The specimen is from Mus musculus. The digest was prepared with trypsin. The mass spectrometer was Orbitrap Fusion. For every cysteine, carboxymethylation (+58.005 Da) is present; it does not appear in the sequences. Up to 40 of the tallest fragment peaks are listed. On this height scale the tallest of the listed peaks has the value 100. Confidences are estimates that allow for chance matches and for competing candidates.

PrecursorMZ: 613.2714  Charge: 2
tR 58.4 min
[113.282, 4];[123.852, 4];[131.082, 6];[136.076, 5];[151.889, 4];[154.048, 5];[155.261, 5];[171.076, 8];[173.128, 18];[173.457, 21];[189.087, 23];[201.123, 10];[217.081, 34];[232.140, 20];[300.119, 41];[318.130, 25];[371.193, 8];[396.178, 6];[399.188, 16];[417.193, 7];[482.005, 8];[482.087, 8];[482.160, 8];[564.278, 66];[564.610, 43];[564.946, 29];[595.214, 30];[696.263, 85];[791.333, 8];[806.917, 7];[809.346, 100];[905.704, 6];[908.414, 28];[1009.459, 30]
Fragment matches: 232.140 = y2, 595.214 = y5, 696.263 = y6, 809.346 = y7, 908.414 = y8, 1009.459 = y9, 217.081 = b2, 318.130 = b3, 417.193 = b4, 791.333 = y7-H2O, 300.119 = b3-H2O, 399.188 = b4-H2O, 189.087 = a2, 173.128 = int. TV-CO, 201.123 = int. TV
Proposed sequence: SETVLTCSN(+0.98)GR (confidence 0.98)
Calculated monoisotopic mass: 1224.5292 Da; Precursor error: -0.8 ppm; Organism: Mus musculus; Precursor neutral mass: 1224.528 Da